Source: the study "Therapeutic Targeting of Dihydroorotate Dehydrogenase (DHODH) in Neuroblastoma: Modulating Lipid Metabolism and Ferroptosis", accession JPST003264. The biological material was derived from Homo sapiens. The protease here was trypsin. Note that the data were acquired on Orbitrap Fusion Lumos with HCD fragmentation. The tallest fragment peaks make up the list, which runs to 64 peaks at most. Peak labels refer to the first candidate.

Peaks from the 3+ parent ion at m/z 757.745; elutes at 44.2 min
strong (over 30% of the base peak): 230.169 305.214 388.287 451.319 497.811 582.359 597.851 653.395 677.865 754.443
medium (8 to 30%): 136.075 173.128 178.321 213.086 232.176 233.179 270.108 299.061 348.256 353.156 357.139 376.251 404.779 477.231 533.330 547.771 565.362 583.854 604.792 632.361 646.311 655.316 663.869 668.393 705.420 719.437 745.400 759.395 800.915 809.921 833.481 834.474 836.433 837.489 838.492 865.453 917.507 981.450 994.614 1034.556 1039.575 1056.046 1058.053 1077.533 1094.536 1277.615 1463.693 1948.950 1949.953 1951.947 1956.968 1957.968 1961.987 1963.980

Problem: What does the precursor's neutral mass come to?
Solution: 2270.213 Da; that is (m/z − 1.00728) times 3.

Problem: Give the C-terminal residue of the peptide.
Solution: Lysine, written K.

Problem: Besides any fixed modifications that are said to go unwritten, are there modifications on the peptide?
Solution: Yes. To report: a TMTpro tag on the N-terminus, a TMTpro tag on K2, carbamidomethylation on C7 and a TMTpro tag on K12.

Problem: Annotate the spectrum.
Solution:
- 451.319: y1
- 582.359: y2
- 653.395: y3
- 754.443: y4
- 917.507: y5
- 1077.533: y6
- 1277.615: y8
- 376.251: b1
- 404.779: b2(2+)
- 994.614: b4
- 497.811: b4(2+)
- 533.330: b5(2+)
- 597.851: b6(2+)
- 677.865: b7(2+)
- 759.395: b8(2+)
- 809.921: b9(2+)
- 800.915: b9-H2O(2+)
- 836.433: b10-H2O(2+)
- 348.256: a1
- 136.075: imm(Y)
- 305.214: tag ion

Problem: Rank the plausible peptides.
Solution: {"(tmtpro)-AK(tmtpro)ADAEC(cam)YTAMK(tmtpro)": 0.99}

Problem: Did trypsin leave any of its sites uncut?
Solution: 1, after K2.

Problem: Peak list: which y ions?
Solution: y1, y2, y3, y4, y5, y6 and y8.